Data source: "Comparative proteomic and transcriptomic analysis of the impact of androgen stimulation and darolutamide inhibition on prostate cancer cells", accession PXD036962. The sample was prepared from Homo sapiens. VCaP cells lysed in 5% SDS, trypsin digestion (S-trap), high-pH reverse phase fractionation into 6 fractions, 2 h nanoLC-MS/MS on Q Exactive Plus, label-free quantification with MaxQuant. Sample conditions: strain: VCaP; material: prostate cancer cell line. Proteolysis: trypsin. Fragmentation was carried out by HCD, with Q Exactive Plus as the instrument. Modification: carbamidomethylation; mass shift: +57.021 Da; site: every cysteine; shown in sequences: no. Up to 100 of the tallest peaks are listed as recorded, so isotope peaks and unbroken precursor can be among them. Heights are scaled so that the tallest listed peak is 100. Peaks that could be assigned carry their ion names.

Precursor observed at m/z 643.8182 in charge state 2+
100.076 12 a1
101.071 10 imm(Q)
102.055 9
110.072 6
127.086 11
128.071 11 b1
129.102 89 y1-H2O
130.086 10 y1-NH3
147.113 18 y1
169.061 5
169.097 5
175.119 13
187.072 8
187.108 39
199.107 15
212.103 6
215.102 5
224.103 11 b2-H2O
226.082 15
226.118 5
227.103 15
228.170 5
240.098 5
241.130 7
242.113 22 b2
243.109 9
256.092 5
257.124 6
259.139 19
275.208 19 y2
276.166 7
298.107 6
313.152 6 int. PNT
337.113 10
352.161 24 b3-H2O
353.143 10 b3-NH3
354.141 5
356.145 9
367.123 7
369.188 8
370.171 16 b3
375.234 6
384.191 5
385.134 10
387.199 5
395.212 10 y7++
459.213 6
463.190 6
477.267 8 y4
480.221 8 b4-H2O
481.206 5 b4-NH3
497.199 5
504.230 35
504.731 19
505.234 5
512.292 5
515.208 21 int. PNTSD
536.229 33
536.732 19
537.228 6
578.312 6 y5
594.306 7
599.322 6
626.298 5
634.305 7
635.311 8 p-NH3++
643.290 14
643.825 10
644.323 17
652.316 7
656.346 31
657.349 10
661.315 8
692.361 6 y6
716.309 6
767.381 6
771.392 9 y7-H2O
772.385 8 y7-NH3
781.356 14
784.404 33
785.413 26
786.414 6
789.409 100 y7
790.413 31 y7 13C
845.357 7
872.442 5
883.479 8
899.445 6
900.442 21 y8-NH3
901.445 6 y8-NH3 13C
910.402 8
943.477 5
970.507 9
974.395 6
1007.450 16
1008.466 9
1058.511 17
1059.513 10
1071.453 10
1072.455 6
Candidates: {"[Formyl]-VNQQPNTSDKK": "70%"}
Measured neutral mass: 1285.622 Da